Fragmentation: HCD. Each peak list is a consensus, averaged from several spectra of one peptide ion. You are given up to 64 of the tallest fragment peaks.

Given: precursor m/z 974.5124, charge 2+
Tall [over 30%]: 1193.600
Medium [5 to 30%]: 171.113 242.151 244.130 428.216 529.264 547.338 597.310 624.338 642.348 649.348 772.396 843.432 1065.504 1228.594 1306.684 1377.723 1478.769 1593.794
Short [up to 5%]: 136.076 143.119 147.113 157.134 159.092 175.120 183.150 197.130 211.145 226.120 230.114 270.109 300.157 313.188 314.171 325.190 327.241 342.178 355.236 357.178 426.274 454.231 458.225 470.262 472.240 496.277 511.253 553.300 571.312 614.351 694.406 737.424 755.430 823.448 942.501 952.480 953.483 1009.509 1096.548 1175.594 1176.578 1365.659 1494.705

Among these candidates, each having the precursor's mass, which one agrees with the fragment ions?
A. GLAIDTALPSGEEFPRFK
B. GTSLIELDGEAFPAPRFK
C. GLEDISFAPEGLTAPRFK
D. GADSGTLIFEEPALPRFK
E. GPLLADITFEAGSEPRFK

It is A, GLAIDTALPSGEEFPRFK.

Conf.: 99%
Peak identities:
| m/z | ion |
|---|---|
| 1193.600 | y10 |
| 242.151 | b3 |
| 1306.684 | y11 |
| 642.348 | b7 |
| 1593.794 | y14 |
| 1377.723 | y12 |
| 171.113 | b2 |
| 624.338 | b7-H2O |
| 1478.769 | y13 |
| 547.338 | y4 |
| 571.312 | b6 |
| 694.406 | y5 |
| 1096.548 | y9 |
| 755.430 | b8 |
| 1176.578 | y10-NH3 |
| 1175.594 | y10-H2O |
| 355.236 | b4 |
| 737.424 | b8-H2O |
| 143.119 | a2 |
| 327.241 | a4 |
| 470.262 | b5 |
| 300.157 | internal-AID |
| 1009.509 | y8 |
| 147.113 | y1 |
| 823.448 | y6 |
| 211.145 | internal-LP |
| 183.150 | internal-LP-CO |
| 614.351 | a7 |
| 553.300 | b6-H2O |